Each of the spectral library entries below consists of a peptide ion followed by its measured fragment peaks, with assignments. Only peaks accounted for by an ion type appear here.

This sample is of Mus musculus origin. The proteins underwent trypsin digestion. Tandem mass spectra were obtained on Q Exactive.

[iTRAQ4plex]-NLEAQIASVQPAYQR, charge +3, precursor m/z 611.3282
101.071 | 14% (immonium Q),
102.055 | 11% (immonium E),
136.076 | 68% (immonium Y),
145.108 | 55% (tag ion),
158.093 | 18% (y1-NH3),
175.119 | 83% (y1),
372.236 | 11% (b2),
501.280 | 37% (b3),
519.271 | 21% (y4-H2O),
537.278 | 16% (y4),
572.315 | 41% (b4),
634.331 | 92% (y5),
700.376 | 100% (b5),
745.360 | 14% (y6-NH3),
762.392 | 23% (y6),
813.461 | 24% (b6),
948.488 | 22% (y8),
953.519 | 11% (b8-H2O),
1019.532 | 12% (y9)
Confidence in the match: near certain, 98%

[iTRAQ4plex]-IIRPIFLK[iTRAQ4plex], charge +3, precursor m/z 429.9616
112.087 | 5% (immonium R-NH3),
120.081 | 32% (immonium F),
145.108 | 55% (tag ion),
230.198 | 10% (a1),
258.193 | 21% (b1),
264.193 | 9% (b3 2+),
291.215 | 100% (y1),
304.206 | 6% (b4-NH3 2+),
358.213 | 6% (internal PIF),
369.260 | 4% (b5 2+),
371.278 | 8% (b2),
381.255 | 4% (y5 2+),
404.299 | 47% (y2),
442.796 | 6% (b6 2+),
450.794 | 5% (y6-NH3 2+),
459.306 | 4% (y6 2+),
510.352 | 45% (b3-NH3),
515.848 | 24% (y7 2+),
551.368 | 41% (y3),
664.452 | 6% (y4),
709.522 | 5% (a5),
720.490 | 6% (b5-NH3),
737.517 | 3% (b5),
761.505 | 24% (y5),
856.589 | 4% (a6),
884.584 | 6% (b6),
900.579 | 5% (y6-NH3)
Confidence in the match: very likely, 90%
Lower-ranked matches: [iTRAQ4plex]-LLRPLFIK[iTRAQ4plex] - long shot, 5%

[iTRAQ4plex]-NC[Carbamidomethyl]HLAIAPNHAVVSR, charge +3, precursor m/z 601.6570
110.071 | 36% (immonium H),
145.109 | 9% (tag ion),
157.134 | 5% (internal LA-CO),
158.093 | 5% (y1-NH3),
171.113 | 3% (internal AV),
175.119 | 20% (y1),
181.109 | 3% (internal HA-CO),
184.108 | 3% (internal PN-CO),
185.129 | 4% (internal LA),
209.103 | 9% (internal HA),
212.103 | 8% (internal PN),
245.124 | 10% (y2-NH3),
251.151 | 3% (internal HL),
252.109 | 6% (internal NH),
259.153 | 7% (b1),
262.151 | 6% (y2),
278.625 | 36% (b3 2+),
298.097 | 4% (internal C[Carbamidomethyl]H),
308.172 | 5% (internal HAV),
323.146 | 4% (internal NHA),
334.695 | 16% (y6 2+),
335.167 | 58% (b4 2+),
344.192 | 4% (y3-NH3),
349.162 | 8% (internal PNH),
361.219 | 12% (y3),
370.685 | 57% (b5 2+),
383.204 | 4% (y7-NH3 2+),
391.188 | 5% (a2),
391.717 | 4% (y7 2+),
407.240 | 3% (internal HAVV),
411.181 | 4% (internal C[Carbamidomethyl]HL),
419.183 | 16% (b2),
420.200 | 11% (internal APNH),
422.215 | 4% (internal NHAV),
427.228 | 6% (b6 2+),
431.730 | 10% (y8-NH3 2+),
440.243 | 8% (y8 2+),
460.288 | 31% (y4),
475.761 | 3% (y9 2+),
482.218 | 3% (internal C[Carbamidomethyl]HLA),
519.268 | 9% (internal PNHAV),
528.247 | 29% (a3),
531.325 | 54% (y5),
556.242 | 100% (b3),
618.336 | 4% (internal PNHAVV),
641.331 | 11% (a4),
651.361 | 3% (y6-NH3),
668.385 | 24% (y6),
669.328 | 35% (b4),
712.368 | 3% (a5),
740.364 | 48% (b5),
765.401 | 5% (y7-NH3),
782.428 | 15% (y7),
825.453 | 4% (a6),
853.448 | 13% (b6),
862.455 | 10% (y8-NH3),
879.480 | 56% (y8),
924.487 | 7% (b7),
933.494 | 4% (y9-NH3),
950.517 | 19% (y9),
1063.602 | 8% (y10),
1134.639 | 9% (y11),
1247.721 | 3% (y12)
Confidence in the match: near certain, 99%